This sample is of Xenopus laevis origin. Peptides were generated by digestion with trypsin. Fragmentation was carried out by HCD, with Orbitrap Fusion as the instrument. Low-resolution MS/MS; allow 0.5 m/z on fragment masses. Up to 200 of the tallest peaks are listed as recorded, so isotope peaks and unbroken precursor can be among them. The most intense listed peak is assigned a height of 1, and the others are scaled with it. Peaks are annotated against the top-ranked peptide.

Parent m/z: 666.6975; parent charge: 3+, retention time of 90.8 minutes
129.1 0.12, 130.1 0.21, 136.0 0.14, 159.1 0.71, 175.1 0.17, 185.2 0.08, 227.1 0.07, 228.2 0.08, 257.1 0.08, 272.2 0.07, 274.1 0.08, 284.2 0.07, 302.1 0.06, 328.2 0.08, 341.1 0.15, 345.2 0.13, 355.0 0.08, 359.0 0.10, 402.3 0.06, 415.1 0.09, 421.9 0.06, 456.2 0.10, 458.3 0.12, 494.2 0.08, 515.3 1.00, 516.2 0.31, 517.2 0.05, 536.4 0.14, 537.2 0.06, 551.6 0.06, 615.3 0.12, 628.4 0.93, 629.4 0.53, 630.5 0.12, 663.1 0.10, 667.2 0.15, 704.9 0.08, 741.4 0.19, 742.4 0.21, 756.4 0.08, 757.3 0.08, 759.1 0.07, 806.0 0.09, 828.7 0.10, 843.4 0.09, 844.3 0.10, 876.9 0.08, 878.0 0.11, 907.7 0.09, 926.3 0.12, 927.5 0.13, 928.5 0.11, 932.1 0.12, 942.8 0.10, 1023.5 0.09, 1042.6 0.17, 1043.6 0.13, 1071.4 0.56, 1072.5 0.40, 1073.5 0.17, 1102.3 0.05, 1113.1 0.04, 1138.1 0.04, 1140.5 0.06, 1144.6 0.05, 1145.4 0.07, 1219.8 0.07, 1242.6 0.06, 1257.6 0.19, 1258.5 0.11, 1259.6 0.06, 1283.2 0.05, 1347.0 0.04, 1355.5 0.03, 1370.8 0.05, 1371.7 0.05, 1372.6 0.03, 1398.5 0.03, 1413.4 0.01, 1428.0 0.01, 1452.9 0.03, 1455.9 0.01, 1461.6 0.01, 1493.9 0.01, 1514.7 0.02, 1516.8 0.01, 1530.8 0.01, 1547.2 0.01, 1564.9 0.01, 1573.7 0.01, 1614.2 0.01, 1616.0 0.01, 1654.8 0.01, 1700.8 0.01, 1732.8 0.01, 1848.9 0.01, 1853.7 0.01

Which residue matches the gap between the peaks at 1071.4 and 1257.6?
The match is tryptophan (W): gap 186.2, residue mass 186.1.

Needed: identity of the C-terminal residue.
R (arginine).

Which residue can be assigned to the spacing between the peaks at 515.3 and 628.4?
Delta = 113.1; match: leucine or isoleucine (L/I) (residue mass 113.1).

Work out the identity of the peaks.
y5 at 515.3, y6 at 628.4, immonium W at 159.1, b9 at 1071.4, b9 13C at 1072.5, y5 13C at 516.2, b12++ at 742.4, y7 at 741.4, b10 at 1257.6, y1 at 175.1, y9 at 1042.6, b9++ at 536.4, y9 13C at 1043.6, y8 at 927.5, y3 at 345.2, y4 at 458.3, b10 13C at 1258.5, y14++ at 828.7, b7 at 843.4, b2 at 228.2, y2 at 274.1, y3-NH3 at 328.2, b6 at 756.4, y2-NH3 at 257.1, y11 at 1242.6, b11 at 1370.8

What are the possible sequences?
VQDRQESIDWLLGLAVR (99%)

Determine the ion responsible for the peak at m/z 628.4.
Ion: y6. m/z: 628.4. Corresponds to the last 6 residues (LGLAVR), charge 1+.

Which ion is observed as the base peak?
The peak at m/z 515.3 is assigned to y5, which represents the last 5 residues (GLAVR), charge 1+.

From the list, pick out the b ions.
b2, b6, b7, b9, b10, b11 and b12.

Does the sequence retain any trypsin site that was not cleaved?
Cleavage did not occur after R4; the total is 1.